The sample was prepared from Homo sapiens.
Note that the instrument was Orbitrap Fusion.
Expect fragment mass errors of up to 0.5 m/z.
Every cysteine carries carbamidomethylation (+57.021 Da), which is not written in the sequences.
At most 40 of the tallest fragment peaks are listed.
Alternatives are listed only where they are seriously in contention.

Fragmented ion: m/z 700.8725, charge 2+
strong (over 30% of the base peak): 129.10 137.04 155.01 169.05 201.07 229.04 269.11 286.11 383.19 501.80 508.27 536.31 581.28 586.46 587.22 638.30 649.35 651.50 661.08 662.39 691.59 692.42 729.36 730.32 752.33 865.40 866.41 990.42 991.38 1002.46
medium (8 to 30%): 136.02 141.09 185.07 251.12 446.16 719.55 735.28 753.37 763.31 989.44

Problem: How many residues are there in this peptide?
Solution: Residue count: 14.

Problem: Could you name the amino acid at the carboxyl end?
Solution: K, that is, lysine.

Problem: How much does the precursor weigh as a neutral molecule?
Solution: (m/z − 1.00728) × 2 = 1399.730 Da.

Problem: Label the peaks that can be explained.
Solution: {"155.01": "y1", "269.11": "y2", "383.19": "y4", "581.28": "y6", "638.30": "y7", "752.33": "y8", "865.40": "y9", "1002.46": "y10", "501.80": "y10++", "651.50": "y13++", "229.04": "b2", "286.11": "b3", "536.31": "b5", "649.35": "b6", "763.31": "b7", "137.04": "y1-H2O", "251.12": "y2-H2O", "735.28": "y8-NH3", "201.07": "a2", "508.27": "a5", "691.59": "precursor-H2O++", "753.37": "y8 isotope", "866.41": "y9 isotope"}

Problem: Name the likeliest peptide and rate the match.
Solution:
1. VEGLHINGPTGGNK(+8.01) - near certain, 99%

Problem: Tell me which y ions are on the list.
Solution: y1, y2, y4, y6, y7, y8, y9, y10 and y13.